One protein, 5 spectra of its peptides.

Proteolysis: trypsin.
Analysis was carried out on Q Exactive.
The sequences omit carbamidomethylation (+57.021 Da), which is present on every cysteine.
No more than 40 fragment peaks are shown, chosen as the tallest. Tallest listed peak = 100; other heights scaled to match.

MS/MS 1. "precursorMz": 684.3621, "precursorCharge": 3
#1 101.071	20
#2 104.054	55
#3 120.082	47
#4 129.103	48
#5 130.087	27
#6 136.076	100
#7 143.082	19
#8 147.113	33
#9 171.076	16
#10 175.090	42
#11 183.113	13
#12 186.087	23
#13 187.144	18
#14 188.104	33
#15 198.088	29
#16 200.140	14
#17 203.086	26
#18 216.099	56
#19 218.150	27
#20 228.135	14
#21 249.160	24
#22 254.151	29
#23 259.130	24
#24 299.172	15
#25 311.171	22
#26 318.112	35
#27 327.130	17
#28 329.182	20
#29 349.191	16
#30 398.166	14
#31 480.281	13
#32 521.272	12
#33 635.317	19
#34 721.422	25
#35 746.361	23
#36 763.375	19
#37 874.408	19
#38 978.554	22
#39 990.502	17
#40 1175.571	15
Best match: NTIASLYIGQVQQNTAMAK
Conf.: 99%
Assigned peaks:
#1 101.071	20 = immonium Q
#2 104.054	55 = immonium M
#3 120.082	47 = unknown
#4 129.103	48 = y1-H2O
#5 130.087	27 = y1-NH3
#6 136.076	100 = immonium Y
#7 143.082	19 = unknown
#8 147.113	33 = y1
#9 171.076	16 = unknown
#10 175.090	42 = int. AM-CO
#11 183.113	13 = unknown
#12 186.087	23 = int. GQ
#13 187.144	18 = unknown
#14 188.104	33 = a2
#15 198.088	29 = b2-H2O
#16 200.140	14 = y2-H2O
#17 203.086	26 = int. AM
#18 216.099	56 = b2
#19 218.150	27 = y2
#20 228.135	14 = int. QV
#21 249.160	24 = unknown
#22 254.151	29 = unknown
#23 259.130	24 = unknown
#24 299.172	15 = int. IGQ
#25 311.171	22 = b3-H2O
#26 318.112	35 = unknown
#27 327.130	17 = unknown
#28 329.182	20 = b3
#29 349.191	16 = y3
#30 398.166	14 = unknown
#31 480.281	13 = unknown
#32 521.272	12 = y5
#33 635.317	19 = y6
#34 721.422	25 = unknown
#35 746.361	23 = b7-NH3
#36 763.375	19 = y7
#37 874.408	19 = y8-NH3
#38 978.554	22 = unknown
#39 990.502	17 = y9
#40 1175.571	15 = y11

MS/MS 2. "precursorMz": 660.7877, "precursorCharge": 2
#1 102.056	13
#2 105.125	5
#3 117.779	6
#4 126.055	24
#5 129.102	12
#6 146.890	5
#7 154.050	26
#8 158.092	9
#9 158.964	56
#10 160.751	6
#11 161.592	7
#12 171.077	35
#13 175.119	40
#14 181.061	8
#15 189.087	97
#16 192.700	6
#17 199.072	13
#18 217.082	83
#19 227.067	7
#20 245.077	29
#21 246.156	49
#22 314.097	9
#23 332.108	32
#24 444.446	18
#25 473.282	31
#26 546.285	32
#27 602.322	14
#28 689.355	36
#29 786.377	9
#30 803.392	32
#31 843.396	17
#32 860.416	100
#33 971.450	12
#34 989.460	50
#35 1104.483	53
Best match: SEDEGNSENIAR
Conf.: 99%
Assigned peaks:
#1 102.056	13 = immonium E
#2 105.125	5 = unknown
#3 117.779	6 = unknown
#4 126.055	24 = unknown
#5 129.102	12 = unknown
#6 146.890	5 = unknown
#7 154.050	26 = unknown
#8 158.092	9 = y1-NH3
#9 158.964	56 = unknown
#10 160.751	6 = unknown
#11 161.592	7 = unknown
#12 171.077	35 = unknown
#13 175.119	40 = y1
#14 181.061	8 = unknown
#15 189.087	97 = a2
#16 192.700	6 = unknown
#17 199.072	13 = b2-H2O
#18 217.082	83 = b2
#19 227.067	7 = int. ED-H2O
#20 245.077	29 = int. ED
#21 246.156	49 = y2
#22 314.097	9 = b3-H2O
#23 332.108	32 = b3
#24 444.446	18 = unknown
#25 473.282	31 = y4
#26 546.285	32 = unknown
#27 602.322	14 = y5
#28 689.355	36 = y6
#29 786.377	9 = y7-NH3
#30 803.392	32 = y7
#31 843.396	17 = y8-NH3
#32 860.416	100 = y8
#33 971.450	12 = y9-H2O
#34 989.460	50 = y9
#35 1104.483	53 = y10

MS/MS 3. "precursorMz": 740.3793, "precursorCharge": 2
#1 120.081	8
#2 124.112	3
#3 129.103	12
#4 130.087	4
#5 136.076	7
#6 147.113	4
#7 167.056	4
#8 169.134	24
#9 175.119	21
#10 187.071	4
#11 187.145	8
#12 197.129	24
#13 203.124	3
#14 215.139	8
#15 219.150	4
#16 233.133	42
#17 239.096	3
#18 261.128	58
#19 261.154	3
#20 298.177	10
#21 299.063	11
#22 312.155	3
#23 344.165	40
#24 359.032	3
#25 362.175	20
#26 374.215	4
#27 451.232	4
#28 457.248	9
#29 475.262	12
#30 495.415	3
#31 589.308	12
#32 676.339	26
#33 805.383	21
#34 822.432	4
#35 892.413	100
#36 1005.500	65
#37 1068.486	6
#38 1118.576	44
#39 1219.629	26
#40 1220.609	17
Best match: M(+15.99)LTLLSESGGTAQR
Conf.: 99%
Assigned peaks:
#1 120.081	8 = unknown
#2 124.112	3 = unknown
#3 129.103	12 = unknown
#4 130.087	4 = unknown
#5 136.076	7 = unknown
#6 147.113	4 = unknown
#7 167.056	4 = unknown
#8 169.134	24 = unknown
#9 175.119	21 = y1
#10 187.071	4 = unknown
#11 187.145	8 = int. LT-CO
#12 197.129	24 = b2-CH4SO
#13 203.124	3 = unknown
#14 215.139	8 = int. LT
#15 219.150	4 = unknown
#16 233.133	42 = a2
#17 239.096	3 = unknown
#18 261.128	58 = b2
#19 261.154	3 = unknown
#20 298.177	10 = b3-CH4SO
#21 299.063	11 = unknown
#22 312.155	3 = unknown
#23 344.165	40 = b3-H2O
#24 359.032	3 = unknown
#25 362.175	20 = b3
#26 374.215	4 = y3
#27 451.232	4 = unknown
#28 457.248	9 = b4-H2O
#29 475.262	12 = b4
#30 495.415	3 = unknown
#31 589.308	12 = y6
#32 676.339	26 = y7
#33 805.383	21 = y8
#34 822.432	4 = unknown
#35 892.413	100 = y9
#36 1005.500	65 = b10
#37 1068.486	6 = unknown
#38 1118.576	44 = y11
#39 1219.629	26 = y12
#40 1220.609	17 = unknown

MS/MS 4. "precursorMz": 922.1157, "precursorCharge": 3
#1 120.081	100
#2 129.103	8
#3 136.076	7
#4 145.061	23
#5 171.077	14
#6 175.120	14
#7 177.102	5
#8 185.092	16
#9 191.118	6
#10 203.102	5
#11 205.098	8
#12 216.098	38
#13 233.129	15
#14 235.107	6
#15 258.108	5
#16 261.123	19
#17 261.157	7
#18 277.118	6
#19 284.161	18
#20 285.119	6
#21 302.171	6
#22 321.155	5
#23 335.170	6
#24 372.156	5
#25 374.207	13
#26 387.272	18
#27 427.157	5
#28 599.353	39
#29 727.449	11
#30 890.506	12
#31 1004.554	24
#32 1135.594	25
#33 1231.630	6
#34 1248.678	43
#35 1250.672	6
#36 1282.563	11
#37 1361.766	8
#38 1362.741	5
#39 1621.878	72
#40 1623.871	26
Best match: SGAFSSGGFESEPYILMNYKPDVIR
Conf.: 99%
Assigned peaks:
#1 120.081	100 = immonium F
#2 129.103	8 = unknown
#3 136.076	7 = immonium Y
#4 145.061	23 = b2
#5 171.077	14 = unknown
#6 175.120	14 = y1
#7 177.102	5 = int. GF-CO
#8 185.092	16 = unknown
#9 191.118	6 = unknown
#10 203.102	5 = unknown
#11 205.098	8 = int. GF
#12 216.098	38 = b3
#13 233.129	15 = int. PY-CO
#14 235.107	6 = int. FS
#15 258.108	5 = unknown
#16 261.123	19 = int. PY
#17 261.157	7 = unknown
#18 277.118	6 = int. FE
#19 284.161	18 = unknown
#20 285.119	6 = unknown
#21 302.171	6 = unknown
#22 321.155	5 = unknown
#23 335.170	6 = unknown
#24 372.156	5 = unknown
#25 374.207	13 = int. PYI
#26 387.272	18 = y3
#27 427.157	5 = unknown
#28 599.353	39 = y5
#29 727.449	11 = y6
#30 890.506	12 = y7
#31 1004.554	24 = y8
#32 1135.594	25 = y9
#33 1231.630	6 = unknown
#34 1248.678	43 = y10
#35 1250.672	6 = unknown
#36 1282.563	11 = unknown
#37 1361.766	8 = y11
#38 1362.741	5 = unknown
#39 1621.878	72 = y13
#40 1623.871	26 = unknown

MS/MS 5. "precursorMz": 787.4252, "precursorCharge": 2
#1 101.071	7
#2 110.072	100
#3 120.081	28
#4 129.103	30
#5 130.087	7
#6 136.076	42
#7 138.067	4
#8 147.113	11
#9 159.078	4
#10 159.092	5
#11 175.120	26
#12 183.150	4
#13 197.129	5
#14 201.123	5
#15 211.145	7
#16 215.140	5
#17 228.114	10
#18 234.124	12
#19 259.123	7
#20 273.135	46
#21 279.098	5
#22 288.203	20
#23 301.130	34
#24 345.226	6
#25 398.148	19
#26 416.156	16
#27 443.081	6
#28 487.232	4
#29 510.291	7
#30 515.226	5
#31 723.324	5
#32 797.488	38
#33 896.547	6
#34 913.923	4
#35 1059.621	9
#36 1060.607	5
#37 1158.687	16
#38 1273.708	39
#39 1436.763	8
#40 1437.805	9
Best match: HYDVYVPLVAEIR
Conf.: 99%
Assigned peaks:
#1 101.071	7 = unknown
#2 110.072	100 = immonium H
#3 120.081	28 = unknown
#4 129.103	30 = unknown
#5 130.087	7 = unknown
#6 136.076	42 = immonium Y
#7 138.067	4 = unknown
#8 147.113	11 = unknown
#9 159.078	4 = unknown
#10 159.092	5 = unknown
#11 175.120	26 = y1
#12 183.150	4 = int. PL-CO
#13 197.129	5 = int. VP
#14 201.123	5 = unknown
#15 211.145	7 = int. PL
#16 215.140	5 = unknown
#17 228.114	10 = unknown
#18 234.124	12 = unknown
#19 259.123	7 = unknown
#20 273.135	46 = a2
#21 279.098	5 = int. YD
#22 288.203	20 = y2
#23 301.130	34 = b2
#24 345.226	6 = unknown
#25 398.148	19 = b3-H2O
#26 416.156	16 = b3
#27 443.081	6 = unknown
#28 487.232	4 = a4
#29 510.291	7 = int. PLVAE
#30 515.226	5 = b4
#31 723.324	5 = unknown
#32 797.488	38 = y7
#33 896.547	6 = y8
#34 913.923	4 = unknown
#35 1059.621	9 = y9
#36 1060.607	5 = unknown
#37 1158.687	16 = y10
#38 1273.708	39 = y11
#39 1436.763	8 = y12
#40 1437.805	9 = unknown

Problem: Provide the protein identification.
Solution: Oligopeptidase F (pepF, A0A0B7GXV6, Treponema phagedenis).

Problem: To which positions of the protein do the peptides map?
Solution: SEDEGNSENIAR (87-98), MLTLLSESGGTAQR (167-180), NTIASLYIGQVQQNTAMAK (237-255), HYDVYVPLVAEIR (309-321), SGAFSSGGFESEPYILMNYKPDVIR (367-391).

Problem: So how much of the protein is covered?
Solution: Sequence coverage: 83/610 residues, 14%.